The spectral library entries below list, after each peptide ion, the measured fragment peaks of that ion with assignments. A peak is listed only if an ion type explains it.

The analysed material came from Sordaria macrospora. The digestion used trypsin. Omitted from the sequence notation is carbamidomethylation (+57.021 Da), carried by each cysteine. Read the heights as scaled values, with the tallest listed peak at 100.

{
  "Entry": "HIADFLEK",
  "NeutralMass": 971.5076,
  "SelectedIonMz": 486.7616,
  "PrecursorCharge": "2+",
  "peaks": [[835.46,17,"y7+"],[826.41,4,"b7+"],[722.37,38,"y6+"],[697.36,15,"b6+"],[669.37,5,"a6+"],[651.33,2,"y5+"],[584.28,30,"b5+"],[556.28,7,"a5+"],[536.31,14,"y4+"],[447.23,8,"int(IADF)"],[437.21,16,"b4+"],[390.20,2,"int(FLE)"],[389.24,7,"y3+"],[334.14,14,"int(ADF)"],[322.19,2,"b3+"],[304.18,8,"b3-H2O+"],[300.16,5,"int(IAD)"],[276.15,19,"y2+"],[261.16,2,"int(FL)"],[258.14,32,"y2-H2O+"],[251.15,47,"b2+"],[243.13,2,"int(LE)"],[233.16,2,"int(FL-CO)"],[223.16,89,"a2+"],[147.11,35,"y1+"],[130.09,25,"y1-NH3+"],[129.10,31,"y1-H2O+"],[120.08,12,"immonium F"],[110.07,100,"immonium H"],[102.06,14,"immonium E"],[86.10,47,"immonium L/I"],[84.08,28,"immonium K-NH3"],[84.04,6,"immonium E-H2O"]]
}
Posterior probability: 99%

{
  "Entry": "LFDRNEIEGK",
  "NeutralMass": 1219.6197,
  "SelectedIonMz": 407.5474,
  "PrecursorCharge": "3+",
  "peaks": [[1107.54,91,"y9+"],[960.48,45,"y8+"],[942.46,4,"y8-H2O+"],[775.37,25,"b6+"],[747.37,4,"a6+"],[646.33,1,"b5+"],[545.77,6,"y9-NH3++"],[545.27,2,"y9-H2O++"],[533.24,2,"int(FDRN)"],[515.22,12,"int(DRNE)"],[513.28,1,"int(RNEI)"],[446.26,5,"y4+"],[423.23,13,"y7++"],[419.20,1,"int(FDR)"],[400.19,1,"int(RNE)"],[333.18,10,"y3+"],[315.17,22,"y3-H2O+"],[272.14,1,"int(DR)"],[261.16,3,"b2+"],[233.16,26,"a2+"],[204.13,60,"y2+"],[187.11,5,"y2-NH3+"],[186.12,13,"y2-H2O+"],[147.11,17,"y1+"],[130.09,13,"y1-NH3+"],[129.10,39,"y1-H2O+"],[120.08,45,"immonium F"],[102.06,9,"immonium E"],[101.11,3,"immonium K"],[86.09,100,"immonium L/I"]]
}
Posterior probability: 99%

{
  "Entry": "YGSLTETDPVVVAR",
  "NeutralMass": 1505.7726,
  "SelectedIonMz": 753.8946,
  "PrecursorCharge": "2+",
  "peaks": [[1286.69,3,"y12+"],[1199.67,10,"y11+"],[1086.58,69,"y10+"],[1068.57,6,"y10-H2O+"],[985.53,50,"y9+"],[967.52,5,"y9-H2O+"],[856.49,46,"y8+"],[849.36,2,"b8-H2O+"],[744.88,2,"parent-H2O++"],[640.41,100,"y6+"],[634.85,3,"y12-H2O++"],[633.28,3,"b6-H2O+"],[522.26,2,"b5+"],[504.24,4,"b5-H2O+"],[494.26,2,"a5+"],[444.29,5,"y4+"],[403.20,4,"b4-H2O+"],[359.19,2,"int(GSLT)"],[345.22,10,"y3+"],[308.12,27,"b3+"],[302.17,2,"int(SLT)"],[290.11,20,"b3-H2O+"],[284.16,3,"int(SLT-H2O)"],[280.13,2,"a3+"],[246.16,8,"y2+"],[231.10,5,"int(TE)"],[221.09,17,"b2+"],[215.14,3,"int(LT)"],[213.09,2,"int(DP)"],[201.12,3,"int(SL)"],[197.13,2,"int(PV)"],[193.10,2,"a2+"],[175.12,7,"y1+"],[173.13,6,"int(SL-CO)"],[136.08,16,"immonium Y"]]
}
Posterior probability: 99%

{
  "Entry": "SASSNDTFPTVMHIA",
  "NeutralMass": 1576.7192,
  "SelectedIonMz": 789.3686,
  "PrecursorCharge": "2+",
  "peaks": [[1419.65,4,"y13+"],[1332.62,9,"y12+"],[1245.58,10,"y11+"],[1131.55,16,"y10+"],[1016.53,15,"y9+"],[915.47,30,"y8+"],[792.32,4,"b8-H2O+"],[768.41,100,"y7+"],[750.39,9,"y7-H2O+"],[679.36,45,"int(PTVMHI)"],[671.35,6,"y6+"],[645.24,4,"b7-H2O+"],[570.31,9,"y5+"],[566.27,38,"y10++"],[562.21,4,"b6+"],[471.24,19,"y4+"],[429.22,4,"int(PTVM)"],[404.14,12,"int(SSND)"],[382.19,14,"int(MHI)"],[368.17,4,"int(VMH)"],[340.20,28,"y3+"],[317.11,5,"int(SND)"],[315.13,11,"b4-H2O+"],[298.17,4,"int(PTV)"],[289.11,5,"int(SSN)"],[271.10,4,"int(SSN-H2O)"],[269.11,18,"int(MH)"],[251.15,11,"int(HI)"],[246.11,8,"b3+"],[230.08,5,"int(ND)"],[228.10,9,"b3-H2O+"],[223.16,6,"int(HI-CO)"],[202.08,4,"int(SN)"],[175.07,5,"int(SS)"],[159.08,29,"b2+"],[157.06,5,"int(SS-H2O)"],[131.08,22,"a2+"],[120.08,6,"immonium F"]]
}
Posterior probability: 99%

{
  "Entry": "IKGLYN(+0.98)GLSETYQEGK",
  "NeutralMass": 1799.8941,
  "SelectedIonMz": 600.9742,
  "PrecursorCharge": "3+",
  "peaks": [[941.42,78,"y8+"],[923.41,33,"y8-H2O+"],[860.49,26,"b8+"],[854.39,39,"y7+"],[836.37,17,"y7-H2O+"],[747.40,42,"b7+"],[725.35,100,"y6+"],[624.30,60,"y5+"],[461.24,23,"y4+"],[444.21,22,"y4-NH3+"],[443.23,12,"y4-H2O+"],[333.18,34,"y3+"],[315.17,18,"y3-H2O+"],[292.13,10,"int(YQ)"],[286.14,9,"int(N(+0.98)GL)"],[258.11,9,"int(QE)"],[217.08,21,"int(SE)"],[204.13,29,"y2+"],[189.09,18,"int(SE-CO)"],[171.11,14,"int(GL)"],[147.11,19,"y1+"],[143.12,11,"int(GL-CO)"],[136.08,81,"immonium Y"],[130.09,11,"y1-NH3+"],[129.10,92,"y1-H2O+"]]
}
Posterior probability: 90%